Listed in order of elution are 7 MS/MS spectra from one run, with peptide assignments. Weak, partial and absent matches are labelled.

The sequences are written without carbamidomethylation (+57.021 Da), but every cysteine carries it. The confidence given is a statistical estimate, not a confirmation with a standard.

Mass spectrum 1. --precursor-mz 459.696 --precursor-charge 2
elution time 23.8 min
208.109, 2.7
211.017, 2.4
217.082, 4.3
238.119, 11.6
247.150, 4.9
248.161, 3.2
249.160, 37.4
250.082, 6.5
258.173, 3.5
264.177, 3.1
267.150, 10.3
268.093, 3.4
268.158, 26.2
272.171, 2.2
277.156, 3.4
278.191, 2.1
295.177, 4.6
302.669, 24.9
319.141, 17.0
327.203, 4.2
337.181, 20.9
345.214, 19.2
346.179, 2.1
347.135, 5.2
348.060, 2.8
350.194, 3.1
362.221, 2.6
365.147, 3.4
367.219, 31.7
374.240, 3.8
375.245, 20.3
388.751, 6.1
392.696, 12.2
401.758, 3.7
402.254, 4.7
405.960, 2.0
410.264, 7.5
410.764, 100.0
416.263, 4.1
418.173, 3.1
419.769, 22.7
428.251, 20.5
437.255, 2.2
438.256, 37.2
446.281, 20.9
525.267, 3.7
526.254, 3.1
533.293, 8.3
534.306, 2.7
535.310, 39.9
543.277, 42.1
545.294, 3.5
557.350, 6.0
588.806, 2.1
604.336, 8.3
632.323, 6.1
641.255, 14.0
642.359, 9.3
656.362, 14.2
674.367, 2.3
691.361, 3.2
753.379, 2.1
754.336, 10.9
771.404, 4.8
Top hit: ESS[Phospho]PAWR[Label:13C(6)]
Estimated probability: 0.99
Modified residues: phosphorylation on S3 and a heavy SILAC label on R7 | Elemental formula: C30[13C]6H54N11O15P
Annotation:
208.109, 2.7 (?)
211.017, 2.4 (?)
217.082, 4.3 (b2)
238.119, 11.6 (?)
247.150, 4.9 (?)
248.161, 3.2 (?)
249.160, 37.4 (?)
250.082, 6.5 (?)
258.173, 3.5 (?)
264.177, 3.1 (?)
267.150, 10.3 (?)
268.093, 3.4 (?)
268.158, 26.2 (y4²⁺)
272.171, 2.2 (?)
277.156, 3.4 (?)
278.191, 2.1 (?)
295.177, 4.6 (?)
302.669, 24.9 (y5-H3PO4²⁺)
319.141, 17.0 (?)
327.203, 4.2 (?)
337.181, 20.9 (?)
345.214, 19.2 (?)
346.179, 2.1 (?)
347.135, 5.2 (?)
348.060, 2.8 (?)
350.194, 3.1 (y2-NH3)
362.221, 2.6 (?)
365.147, 3.4 (?)
367.219, 31.7 (y2)
374.240, 3.8 (?)
375.245, 20.3 (?)
388.751, 6.1 (?)
392.696, 12.2 (?)
401.758, 3.7 (?)
402.254, 4.7 (?)
405.960, 2.0 (?)
410.264, 7.5 (?)
410.764, 100.0 (?)
416.263, 4.1 (?)
418.173, 3.1 (?)
419.769, 22.7 (?)
428.251, 20.5 (?)
437.255, 2.2 (?)
438.256, 37.2 (y3)
446.281, 20.9 (?)
525.267, 3.7 (?)
526.254, 3.1 (?)
533.293, 8.3 (?)
534.306, 2.7 (?)
535.310, 39.9 (y4)
543.277, 42.1 (?)
545.294, 3.5 (?)
557.350, 6.0 (?)
588.806, 2.1 (?)
604.336, 8.3 (y5-H3PO4)
632.323, 6.1 (?)
641.255, 14.0 (?)
642.359, 9.3 (?)
656.362, 14.2 (?)
674.367, 2.3 (?)
691.361, 3.2 (y6-H3PO4)
753.379, 2.1 (?)
754.336, 10.9 (?)
771.404, 4.8 (?)

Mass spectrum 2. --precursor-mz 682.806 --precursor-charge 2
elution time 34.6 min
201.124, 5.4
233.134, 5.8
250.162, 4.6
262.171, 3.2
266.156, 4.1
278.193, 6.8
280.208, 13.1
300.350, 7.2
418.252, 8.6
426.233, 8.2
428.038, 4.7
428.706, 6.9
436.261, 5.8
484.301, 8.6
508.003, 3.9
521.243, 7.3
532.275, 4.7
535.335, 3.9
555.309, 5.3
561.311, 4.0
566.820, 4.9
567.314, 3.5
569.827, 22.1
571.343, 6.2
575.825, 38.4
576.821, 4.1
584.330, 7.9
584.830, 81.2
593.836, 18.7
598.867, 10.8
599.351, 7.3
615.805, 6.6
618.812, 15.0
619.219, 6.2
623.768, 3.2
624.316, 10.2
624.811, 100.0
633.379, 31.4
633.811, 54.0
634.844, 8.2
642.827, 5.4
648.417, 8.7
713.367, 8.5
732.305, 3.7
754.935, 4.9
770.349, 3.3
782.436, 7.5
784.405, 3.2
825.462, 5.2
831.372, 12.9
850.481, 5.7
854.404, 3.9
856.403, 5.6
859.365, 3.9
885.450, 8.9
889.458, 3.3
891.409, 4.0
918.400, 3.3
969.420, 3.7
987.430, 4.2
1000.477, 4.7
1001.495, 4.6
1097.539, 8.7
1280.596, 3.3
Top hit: SR[Label:13C(6)]S[Phospho]SDIVSS[Phospho]VR[Label:13C(6)]
Estimated probability: 0.55
Close rivals: SR[Label:13C(6)]SS[Phospho]DIVSS[Phospho]VR[Label:13C(6)] - 0.35
Annotation (best match):
201.124, 5.4 (?)
233.134, 5.8 (b2-NH3)
250.162, 4.6 (b2)
262.171, 3.2 (?)
266.156, 4.1 (?)
278.193, 6.8 (?)
280.208, 13.1 (y2)
300.350, 7.2 (?)
418.252, 8.6 (?)
426.233, 8.2 (?)
428.038, 4.7 (?)
428.706, 6.9 (?)
436.261, 5.8 (y4-H3PO4)
484.301, 8.6 (?)
508.003, 3.9 (?)
521.243, 7.3 (b5-H3PO4)
532.275, 4.7 (?)
535.335, 3.9 (y5-H3PO4)
555.309, 5.3 (?)
561.311, 4.0 (?)
566.820, 4.9 (?)
567.314, 3.5 (?)
569.827, 22.1 (?)
571.343, 6.2 (?)
575.825, 38.4 (?)
576.821, 4.1 (?)
584.330, 7.9 (?)
584.830, 81.2 (?)
593.836, 18.7 (?)
598.867, 10.8 (?)
599.351, 7.3 (?)
615.805, 6.6 (?)
618.812, 15.0 (?)
619.219, 6.2 (b5)
623.768, 3.2 (?)
624.316, 10.2 (?)
624.811, 100.0 (?)
633.379, 31.4 (?)
633.811, 54.0 (precursor-H3PO4²⁺)
634.844, 8.2 (?)
642.827, 5.4 (?)
648.417, 8.7 (y6-H3PO4)
713.367, 8.5 (?)
732.305, 3.7 (b6)
754.935, 4.9 (?)
770.349, 3.3 (?)
782.436, 7.5 (?)
784.405, 3.2 (?)
825.462, 5.2 (?)
831.372, 12.9 (b7)
850.481, 5.7 (y8-H3PO4)
854.404, 3.9 (?)
856.403, 5.6 (?)
859.365, 3.9 (?)
885.450, 8.9 (?)
889.458, 3.3 (?)
891.409, 4.0 (?)
918.400, 3.3 (b8)
969.420, 3.7 (?)
987.430, 4.2 (b9-H3PO4)
1000.477, 4.7 (?)
1001.495, 4.6 (?)
1097.539, 8.7 (?)
1280.596, 3.3 (?)

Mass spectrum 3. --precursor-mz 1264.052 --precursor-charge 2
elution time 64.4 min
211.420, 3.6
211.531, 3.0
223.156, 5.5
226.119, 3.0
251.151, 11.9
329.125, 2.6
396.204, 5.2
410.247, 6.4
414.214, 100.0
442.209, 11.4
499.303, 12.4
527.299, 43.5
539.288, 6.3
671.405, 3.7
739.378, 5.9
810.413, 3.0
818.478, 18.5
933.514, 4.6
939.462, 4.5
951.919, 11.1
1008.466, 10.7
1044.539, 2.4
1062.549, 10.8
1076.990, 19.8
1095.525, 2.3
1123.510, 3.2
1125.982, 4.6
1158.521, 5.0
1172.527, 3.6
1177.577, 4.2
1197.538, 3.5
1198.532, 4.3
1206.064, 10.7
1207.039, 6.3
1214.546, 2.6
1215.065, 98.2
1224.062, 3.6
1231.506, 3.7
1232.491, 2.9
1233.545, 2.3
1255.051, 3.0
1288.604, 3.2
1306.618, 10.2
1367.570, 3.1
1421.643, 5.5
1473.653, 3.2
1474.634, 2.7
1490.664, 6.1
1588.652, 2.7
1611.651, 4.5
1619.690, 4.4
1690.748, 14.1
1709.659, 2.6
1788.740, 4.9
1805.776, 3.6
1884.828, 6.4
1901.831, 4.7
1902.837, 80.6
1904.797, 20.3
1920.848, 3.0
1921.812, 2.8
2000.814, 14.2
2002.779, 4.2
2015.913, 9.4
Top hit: IYHLPDAES[Phospho]DEDEDFK[Label:2H(4)]EQTR[Label:13C(6)]
Estimated probability: 0.99
Modified residues: phosphorylation on S9, a SILAC label on K16 and a heavy SILAC label on R20 | Elemental formula: C98[13C]6H150[2H]4N27O44P
Annotation:
211.420, 3.6 (?)
211.531, 3.0 (?)
223.156, 5.5 (internal HL-CO)
226.119, 3.0 (?)
251.151, 11.9 (internal HL)
329.125, 2.6 (?)
396.204, 5.2 (b3-H2O)
410.247, 6.4 (y3)
414.214, 100.0 (b3)
442.209, 11.4 (?)
499.303, 12.4 (a4)
527.299, 43.5 (b4)
539.288, 6.3 (y4)
671.405, 3.7 (y5)
739.378, 5.9 (b6)
810.413, 3.0 (b7)
818.478, 18.5 (y6)
933.514, 4.6 (y7)
939.462, 4.5 (b8)
951.919, 11.1 (y16-H3PO4²⁺)
1008.466, 10.7 (b9-H3PO4)
1044.539, 2.4 (y8-H2O)
1062.549, 10.8 (y8)
1076.990, 19.8 (y18-H3PO4²⁺)
1095.525, 2.3 (?)
1123.510, 3.2 (b10-H3PO4)
1125.982, 4.6 (y18²⁺)
1158.521, 5.0 (y19-H3PO4²⁺)
1172.527, 3.6 (?)
1177.577, 4.2 (y9)
1197.538, 3.5 (?)
1198.532, 4.3 (?)
1206.064, 10.7 (?)
1207.039, 6.3 (?)
1214.546, 2.6 (?)
1215.065, 98.2 (precursor-H3PO4²⁺)
1224.062, 3.6 (?)
1231.506, 3.7 (?)
1232.491, 2.9 (?)
1233.545, 2.3 (?)
1255.051, 3.0 (precursor-H2O²⁺)
1288.604, 3.2 (y10-H2O)
1306.618, 10.2 (y10)
1367.570, 3.1 (b12-H3PO4)
1421.643, 5.5 (y11)
1473.653, 3.2 (?)
1474.634, 2.7 (?)
1490.664, 6.1 (y12-H3PO4)
1588.652, 2.7 (y12)
1611.651, 4.5 (b14-H3PO4)
1619.690, 4.4 (y13-H3PO4)
1690.748, 14.1 (y14-H3PO4)
1709.659, 2.6 (?)
1788.740, 4.9 (y14)
1805.776, 3.6 (y15-H3PO4)
1884.828, 6.4 (?)
1901.831, 4.7 (?)
1902.837, 80.6 (y16-H3PO4)
1904.797, 20.3 (?)
1920.848, 3.0 (?)
1921.812, 2.8 (?)
2000.814, 14.2 (y16)
2002.779, 4.2 (?)
2015.913, 9.4 (y17-H3PO4)

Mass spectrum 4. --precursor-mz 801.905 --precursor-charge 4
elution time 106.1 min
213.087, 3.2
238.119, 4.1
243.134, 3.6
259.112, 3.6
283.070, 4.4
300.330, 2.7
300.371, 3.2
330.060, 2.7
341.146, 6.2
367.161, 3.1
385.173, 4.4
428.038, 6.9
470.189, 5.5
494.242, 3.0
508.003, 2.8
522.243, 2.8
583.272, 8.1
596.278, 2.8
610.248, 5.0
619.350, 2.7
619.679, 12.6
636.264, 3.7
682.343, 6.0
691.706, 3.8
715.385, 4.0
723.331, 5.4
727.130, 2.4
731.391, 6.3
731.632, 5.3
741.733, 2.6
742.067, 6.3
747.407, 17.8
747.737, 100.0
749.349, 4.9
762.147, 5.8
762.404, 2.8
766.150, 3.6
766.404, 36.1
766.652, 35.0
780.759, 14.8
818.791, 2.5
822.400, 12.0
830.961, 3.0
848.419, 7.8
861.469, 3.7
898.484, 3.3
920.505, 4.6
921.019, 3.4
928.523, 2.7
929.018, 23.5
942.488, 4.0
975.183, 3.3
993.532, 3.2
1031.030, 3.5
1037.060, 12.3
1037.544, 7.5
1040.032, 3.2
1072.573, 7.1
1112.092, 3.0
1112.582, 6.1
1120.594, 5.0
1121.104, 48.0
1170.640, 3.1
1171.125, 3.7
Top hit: TT[Phospho]PDQELVPASEPVWER[Label:13C(6)]PWSVEEIR[Label:13C(6)]R[Label:13C(6)]
Estimated probability: 0.70
Close rivals: T[Phospho]TPDQELVPASEPVWER[Label:13C(6)]PWSVEEIR[Label:13C(6)]R[Label:13C(6)] - 0.15
Annotation (best match):
213.087, 3.2 (internal PD)
238.119, 4.1 (?)
243.134, 3.6 (internal EL)
259.112, 3.6 (?)
283.070, 4.4 (b2)
300.330, 2.7 (?)
300.371, 3.2 (?)
330.060, 2.7 (?)
341.146, 6.2 (internal PDQ)
367.161, 3.1 (?)
385.173, 4.4 (internal PASE)
428.038, 6.9 (?)
470.189, 5.5 (internal PDQE)
494.242, 3.0 (?)
508.003, 2.8 (?)
522.243, 2.8 (?)
583.272, 8.1 (internal PDQEL)
596.278, 2.8 (?)
610.248, 5.0 (?)
619.350, 2.7 (?)
619.679, 12.6 (y14³⁺)
636.264, 3.7 (?)
682.343, 6.0 (internal PDQELV)
691.706, 3.8 (y16³⁺)
715.385, 4.0 (y17³⁺)
723.331, 5.4 (?)
727.130, 2.4 (?)
731.391, 6.3 (y24⁴⁺)
731.632, 5.3 (?)
741.733, 2.6 (?)
742.067, 6.3 (?)
747.407, 17.8 (?)
747.737, 100.0 (y18³⁺)
749.349, 4.9 (?)
762.147, 5.8 (?)
762.404, 2.8 (?)
766.150, 3.6 (?)
766.404, 36.1 (?)
766.652, 35.0 (?)
780.759, 14.8 (y19³⁺)
818.791, 2.5 (?)
822.400, 12.0 (?)
830.961, 3.0 (y12²⁺)
848.419, 7.8 (?)
861.469, 3.7 (y21³⁺)
898.484, 3.3 (?)
920.505, 4.6 (y14-NH3²⁺)
921.019, 3.4 (?)
928.523, 2.7 (?)
929.018, 23.5 (y14²⁺)
942.488, 4.0 (y23³⁺)
975.183, 3.3 (?)
993.532, 3.2 (y15²⁺)
1031.030, 3.5 (?)
1037.060, 12.3 (y16²⁺)
1037.544, 7.5 (?)
1040.032, 3.2 (?)
1072.573, 7.1 (y17²⁺)
1112.092, 3.0 (y18-H2O²⁺)
1112.582, 6.1 (y18-NH3²⁺)
1120.594, 5.0 (?)
1121.104, 48.0 (y18²⁺)
1170.640, 3.1 (y19²⁺)
1171.125, 3.7 (?)

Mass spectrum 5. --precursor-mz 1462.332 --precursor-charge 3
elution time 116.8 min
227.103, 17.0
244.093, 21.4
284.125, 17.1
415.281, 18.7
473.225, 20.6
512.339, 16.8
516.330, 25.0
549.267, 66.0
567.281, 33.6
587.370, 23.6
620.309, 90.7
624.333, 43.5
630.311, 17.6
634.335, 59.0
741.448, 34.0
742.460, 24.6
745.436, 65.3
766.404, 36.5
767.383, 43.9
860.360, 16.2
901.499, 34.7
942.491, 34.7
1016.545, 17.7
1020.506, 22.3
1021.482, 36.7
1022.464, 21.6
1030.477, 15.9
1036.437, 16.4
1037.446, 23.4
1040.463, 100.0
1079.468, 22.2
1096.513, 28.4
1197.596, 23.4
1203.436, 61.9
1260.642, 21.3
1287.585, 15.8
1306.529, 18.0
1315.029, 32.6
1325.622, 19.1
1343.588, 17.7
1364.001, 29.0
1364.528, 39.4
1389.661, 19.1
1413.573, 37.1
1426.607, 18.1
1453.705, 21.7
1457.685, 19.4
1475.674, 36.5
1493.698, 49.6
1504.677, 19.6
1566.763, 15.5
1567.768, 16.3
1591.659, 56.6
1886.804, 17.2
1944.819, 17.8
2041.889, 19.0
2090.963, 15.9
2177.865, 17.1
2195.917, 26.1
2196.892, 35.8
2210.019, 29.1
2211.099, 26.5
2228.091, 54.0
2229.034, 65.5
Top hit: FATSLPHFPGCAGPTEDELSLPEGPSVPSSS[Phospho]LPQT[Phospho]PEQEK[Label:2H(4)]
Estimated probability: 0.25
Close rivals: FATSLPHFPGCAGPTEDELSLPEGPSVPSS[Phospho]SLPQT[Phospho]PEQEK[Label:2H(4)] - 0.20; FATSLPHFPGCAGPTEDELSLPEGPSVPS[Phospho]SSLPQT[Phospho]PEQEK[Label:2H(4)] - 0.15
Annotation (best match):
227.103, 17.0 (?)
244.093, 21.4 (?)
284.125, 17.1 (internal PEG)
415.281, 18.7 (?)
473.225, 20.6 (?)
512.339, 16.8 (?)
516.330, 25.0 (?)
549.267, 66.0 (?)
567.281, 33.6 (internal PEGPSV)
587.370, 23.6 (?)
620.309, 90.7 (?)
624.333, 43.5 (?)
630.311, 17.6 (?)
634.335, 59.0 (y5)
741.448, 34.0 (?)
742.460, 24.6 (?)
745.436, 65.3 (?)
766.404, 36.5 (?)
767.383, 43.9 (?)
860.360, 16.2 (?)
901.499, 34.7 (?)
942.491, 34.7 (y8-H3PO4)
1016.545, 17.7 (?)
1020.506, 22.3 (?)
1021.482, 36.7 (?)
1022.464, 21.6 (y8-H2O)
1030.477, 15.9 (y19-H3PO4²⁺)
1036.437, 16.4 (?)
1037.446, 23.4 (?)
1040.463, 100.0 (y8)
1079.468, 22.2 (y19²⁺)
1096.513, 28.4 (?)
1197.596, 23.4 (?)
1203.436, 61.9 (?)
1260.642, 21.3 (?)
1287.585, 15.8 (?)
1306.529, 18.0 (?)
1315.029, 32.6 (?)
1325.622, 19.1 (b13-H2O)
1343.588, 17.7 (?)
1364.001, 29.0 (?)
1364.528, 39.4 (?)
1389.661, 19.1 (?)
1413.573, 37.1 (?)
1426.607, 18.1 (?)
1453.705, 21.7 (?)
1457.685, 19.4 (?)
1475.674, 36.5 (?)
1493.698, 49.6 (y13-H3PO4)
1504.677, 19.6 (?)
1566.763, 15.5 (?)
1567.768, 16.3 (?)
1591.659, 56.6 (y13)
1886.804, 17.2 (?)
1944.819, 17.8 (?)
2041.889, 19.0 (?)
2090.963, 15.9 (?)
2177.865, 17.1 (?)
2195.917, 26.1 (?)
2196.892, 35.8 (?)
2210.019, 29.1 (b21-H2O)
2211.099, 26.5 (?)
2228.091, 54.0 (?)
2229.034, 65.5 (?)

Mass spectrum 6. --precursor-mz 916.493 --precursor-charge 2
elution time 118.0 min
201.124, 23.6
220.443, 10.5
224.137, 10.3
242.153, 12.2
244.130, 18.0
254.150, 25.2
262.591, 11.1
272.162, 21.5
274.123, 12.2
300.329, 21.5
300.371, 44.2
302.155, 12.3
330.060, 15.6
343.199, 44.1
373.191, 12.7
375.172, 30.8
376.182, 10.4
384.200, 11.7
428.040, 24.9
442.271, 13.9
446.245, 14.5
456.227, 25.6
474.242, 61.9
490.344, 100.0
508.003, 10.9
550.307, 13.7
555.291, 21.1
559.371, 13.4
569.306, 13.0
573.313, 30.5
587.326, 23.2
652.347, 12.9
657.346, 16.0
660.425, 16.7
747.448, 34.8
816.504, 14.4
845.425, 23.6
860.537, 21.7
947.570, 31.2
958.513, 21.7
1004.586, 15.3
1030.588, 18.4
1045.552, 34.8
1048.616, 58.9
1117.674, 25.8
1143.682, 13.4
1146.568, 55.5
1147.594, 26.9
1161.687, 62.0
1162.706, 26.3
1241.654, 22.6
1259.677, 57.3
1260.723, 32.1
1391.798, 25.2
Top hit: VTAAMVLTSLSTS[Phospho]PLVR[Label:13C(6)]
Estimated probability: 0.99
Modified residues: phosphorylation on S13 and a heavy SILAC label on R17 | Elemental formula: C70[13C]6H137N20O27PS
Annotation:
201.124, 23.6 (b2)
220.443, 10.5 (?)
224.137, 10.3 (?)
242.153, 12.2 (?)
244.130, 18.0 (internal TAA)
254.150, 25.2 (b3-H2O)
262.591, 11.1 (?)
272.162, 21.5 (b3)
274.123, 12.2 (internal AAM)
300.329, 21.5 (?)
300.371, 44.2 (?)
302.155, 12.3 (internal AMV)
330.060, 15.6 (?)
343.199, 44.1 (b4)
373.191, 12.7 (internal AAMV)
375.172, 30.8 (internal TAAM)
376.182, 10.4 (?)
384.200, 11.7 (?)
428.040, 24.9 (?)
442.271, 13.9 (?)
446.245, 14.5 (a5)
456.227, 25.6 (b5-H2O)
474.242, 61.9 (b5)
490.344, 100.0 (y4)
508.003, 10.9 (?)
550.307, 13.7 (?)
555.291, 21.1 (?)
559.371, 13.4 (y5-H3PO4)
569.306, 13.0 (?)
573.313, 30.5 (b6)
587.326, 23.2 (?)
652.347, 12.9 (?)
657.346, 16.0 (y5)
660.425, 16.7 (y6-H3PO4)
747.448, 34.8 (y7-H3PO4)
816.504, 14.4 (?)
845.425, 23.6 (y7)
860.537, 21.7 (y8-H3PO4)
947.570, 31.2 (y9-H3PO4)
958.513, 21.7 (y8)
1004.586, 15.3 (?)
1030.588, 18.4 (?)
1045.552, 34.8 (y9)
1048.616, 58.9 (y10-H3PO4)
1117.674, 25.8 (?)
1143.682, 13.4 (?)
1146.568, 55.5 (?)
1147.594, 26.9 (?)
1161.687, 62.0 (y11-H3PO4)
1162.706, 26.3 (?)
1241.654, 22.6 (y11-H2O)
1259.677, 57.3 (y11)
1260.723, 32.1 (?)
1391.798, 25.2 (y13-H3PO4)

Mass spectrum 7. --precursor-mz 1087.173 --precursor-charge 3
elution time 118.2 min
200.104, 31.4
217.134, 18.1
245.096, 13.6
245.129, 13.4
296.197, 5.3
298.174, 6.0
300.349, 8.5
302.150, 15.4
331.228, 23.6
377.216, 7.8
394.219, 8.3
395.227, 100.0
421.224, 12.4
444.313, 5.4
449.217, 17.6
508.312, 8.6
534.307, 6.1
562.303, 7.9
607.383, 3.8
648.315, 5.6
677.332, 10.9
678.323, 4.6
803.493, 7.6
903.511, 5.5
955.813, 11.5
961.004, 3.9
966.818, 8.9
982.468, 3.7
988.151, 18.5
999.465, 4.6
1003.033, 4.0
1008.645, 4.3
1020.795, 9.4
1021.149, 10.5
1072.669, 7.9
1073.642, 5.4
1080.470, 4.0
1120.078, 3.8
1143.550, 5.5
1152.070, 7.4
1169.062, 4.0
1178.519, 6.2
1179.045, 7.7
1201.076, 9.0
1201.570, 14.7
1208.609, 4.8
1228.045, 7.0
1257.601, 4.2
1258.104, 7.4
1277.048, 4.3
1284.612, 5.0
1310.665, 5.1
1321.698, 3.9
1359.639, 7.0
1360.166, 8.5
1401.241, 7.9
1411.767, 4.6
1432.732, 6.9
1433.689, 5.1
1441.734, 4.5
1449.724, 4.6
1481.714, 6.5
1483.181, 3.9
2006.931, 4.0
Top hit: AQPFGFIDS[Phospho]DTDAEEER[Label:13C(6)]IPAT[Phospho]PVVIPM[Oxidation]K[Label:2H(4)]
Estimated probability: 0.40
Close rivals: AQPFGFIDS[Phospho]DT[Phospho]DAEEER[Label:13C(6)]IPATPVVIPM[Oxidation]K[Label:2H(4)] - 0.35; AQPFGFIDSDT[Phospho]DAEEER[Label:13C(6)]IPAT[Phospho]PVVIPM[Oxidation]K[Label:2H(4)] - 0.15
Annotation (best match):
200.104, 31.4 (b2)
217.134, 18.1 (?)
245.096, 13.6 (?)
245.129, 13.4 (?)
296.197, 5.3 (internal PVV)
298.174, 6.0 (y2)
300.349, 8.5 (?)
302.150, 15.4 (internal PFG)
331.228, 23.6 (y3-CH4SO)
377.216, 7.8 (y3-H2O)
394.219, 8.3 (?)
395.227, 100.0 (y3)
421.224, 12.4 (?)
444.313, 5.4 (y4-CH4SO)
449.217, 17.6 (internal PFGF)
508.312, 8.6 (y4)
534.307, 6.1 (?)
562.303, 7.9 (internal PFGFI)
607.383, 3.8 (y5)
648.315, 5.6 (b6)
677.332, 10.9 (internal PFGFID)
678.323, 4.6 (?)
803.493, 7.6 (y7)
903.511, 5.5 (?)
955.813, 11.5 (?)
961.004, 3.9 (?)
966.818, 8.9 (?)
982.468, 3.7 (?)
988.151, 18.5 (?)
999.465, 4.6 (?)
1003.033, 4.0 (?)
1008.645, 4.3 (?)
1020.795, 9.4 (?)
1021.149, 10.5 (?)
1072.669, 7.9 (?)
1073.642, 5.4 (?)
1080.470, 4.0 (?)
1120.078, 3.8 (?)
1143.550, 5.5 (y20-H3PO4²⁺)
1152.070, 7.4 (?)
1169.062, 4.0 (?)
1178.519, 6.2 (?)
1179.045, 7.7 (?)
1201.076, 9.0 (y21-H3PO4²⁺)
1201.570, 14.7 (y21-H3PO4²⁺ 13C)
1208.609, 4.8 (?)
1228.045, 7.0 (?)
1257.601, 4.2 (y22-H3PO4²⁺)
1258.104, 7.4 (y22-H3PO4²⁺ 13C)
1277.048, 4.3 (?)
1284.612, 5.0 (?)
1310.665, 5.1 (?)
1321.698, 3.9 (?)
1359.639, 7.0 (?)
1360.166, 8.5 (?)
1401.241, 7.9 (?)
1411.767, 4.6 (?)
1432.732, 6.9 (?)
1433.689, 5.1 (?)
1441.734, 4.5 (?)
1449.724, 4.6 (?)
1481.714, 6.5 (y26-H3PO4²⁺)
1483.181, 3.9 (?)
2006.931, 4.0 (?)

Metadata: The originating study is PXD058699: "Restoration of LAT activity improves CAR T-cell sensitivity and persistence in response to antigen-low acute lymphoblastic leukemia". Source organism: Homo sapiens. Conditions of this sample: strain: Jurkat (CD22BBz CAR clone) co-incubated with NALM6; material: cells; time: 15 min co-incubation; extract: phosphopeptides (TiO2 and Fe-NTA enrichment); fraction: high pH fraction 6. Protease: trypsin. Peptides were fragmented with HCD and the spectra were recorded on Q Exactive HF-X.